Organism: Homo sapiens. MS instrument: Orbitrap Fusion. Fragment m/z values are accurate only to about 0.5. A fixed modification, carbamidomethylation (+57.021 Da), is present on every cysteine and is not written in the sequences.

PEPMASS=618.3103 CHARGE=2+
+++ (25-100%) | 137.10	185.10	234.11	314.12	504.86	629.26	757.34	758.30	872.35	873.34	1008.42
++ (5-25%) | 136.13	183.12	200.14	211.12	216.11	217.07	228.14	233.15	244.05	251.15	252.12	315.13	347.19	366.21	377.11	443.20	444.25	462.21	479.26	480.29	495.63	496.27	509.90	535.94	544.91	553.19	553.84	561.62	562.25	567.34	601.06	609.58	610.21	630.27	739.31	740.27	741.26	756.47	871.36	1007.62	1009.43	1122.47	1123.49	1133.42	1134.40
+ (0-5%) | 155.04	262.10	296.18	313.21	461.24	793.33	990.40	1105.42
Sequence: LNK[+8.0142]DQWEER[+10.0083] [very strong]
Molecular formula: C40[13C]12H80N10[15N]6O18
Precursor error: -0.1 ppm
Source protein: Moesin (MSN, P26038)
Residues the ladder does not order: none
Peak assignments: 185.10 y1, 200.14 a2, 211.12 b2-17, 228.14 b2, 296.18 y2-18, 314.12 y2, 347.19 b3-17, 443.20 y3, 461.24 b4-18, 462.21 b4-17, 479.26 b4, 504.86 y7^2+, 562.25 y8^2+, 609.58 prec-18^2+, 629.26 y4, 630.27 y4 isotope, 739.31 y5-18, 740.27 y5-17, 741.26 y5-17 isotope, 757.34 y5, 758.30 y5 isotope, 793.33 b6, 872.35 y6, 873.34 y6 isotope, 990.40 y7-18, 1008.42 y7, 1009.43 y7 isotope, 1105.42 y8-17, 1122.47 y8, 1123.49 y8 isotope